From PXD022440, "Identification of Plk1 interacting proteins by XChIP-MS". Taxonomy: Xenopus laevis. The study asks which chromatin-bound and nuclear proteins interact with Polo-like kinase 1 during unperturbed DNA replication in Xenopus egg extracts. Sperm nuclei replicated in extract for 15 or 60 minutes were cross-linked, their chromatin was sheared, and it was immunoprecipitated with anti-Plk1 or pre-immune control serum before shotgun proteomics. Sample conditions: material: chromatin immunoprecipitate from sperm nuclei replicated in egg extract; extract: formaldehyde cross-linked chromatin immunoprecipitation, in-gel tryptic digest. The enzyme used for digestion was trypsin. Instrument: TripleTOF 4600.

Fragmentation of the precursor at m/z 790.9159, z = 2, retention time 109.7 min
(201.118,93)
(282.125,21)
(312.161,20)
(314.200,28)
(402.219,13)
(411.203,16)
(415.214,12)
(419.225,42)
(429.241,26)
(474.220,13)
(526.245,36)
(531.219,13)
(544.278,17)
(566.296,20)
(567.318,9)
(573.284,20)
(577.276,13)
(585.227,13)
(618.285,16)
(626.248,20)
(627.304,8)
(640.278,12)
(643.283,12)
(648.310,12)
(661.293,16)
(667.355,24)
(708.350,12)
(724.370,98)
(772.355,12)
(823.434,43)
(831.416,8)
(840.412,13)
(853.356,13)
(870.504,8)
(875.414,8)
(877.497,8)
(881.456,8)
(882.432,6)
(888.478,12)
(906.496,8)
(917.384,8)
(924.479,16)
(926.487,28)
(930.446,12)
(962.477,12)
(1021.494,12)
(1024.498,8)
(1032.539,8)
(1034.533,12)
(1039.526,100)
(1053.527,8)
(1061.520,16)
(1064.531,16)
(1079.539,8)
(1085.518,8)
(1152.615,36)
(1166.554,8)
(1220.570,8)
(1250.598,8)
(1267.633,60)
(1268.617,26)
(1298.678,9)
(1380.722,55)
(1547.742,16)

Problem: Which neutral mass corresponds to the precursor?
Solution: 1579.817 Da, calculated as (m/z − 1.00728) × 2.

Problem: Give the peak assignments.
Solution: 419.225 = y4, 429.241 = b4, 566.296 = y5, 667.355 = y6, 724.370 = y7, 823.434 = y8, 924.479 = y9, 1021.494 = y10-H2O, 1039.526 = y10, 1152.615 = y11, 1250.598 = y12-NH3, 1267.633 = y12, 1380.722 = y13

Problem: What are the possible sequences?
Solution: TVIDIDTVGTFNASK
Conf.: very strong
Competing matches: n/a

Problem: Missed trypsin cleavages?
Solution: No site was missed.

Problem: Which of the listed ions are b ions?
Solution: b4.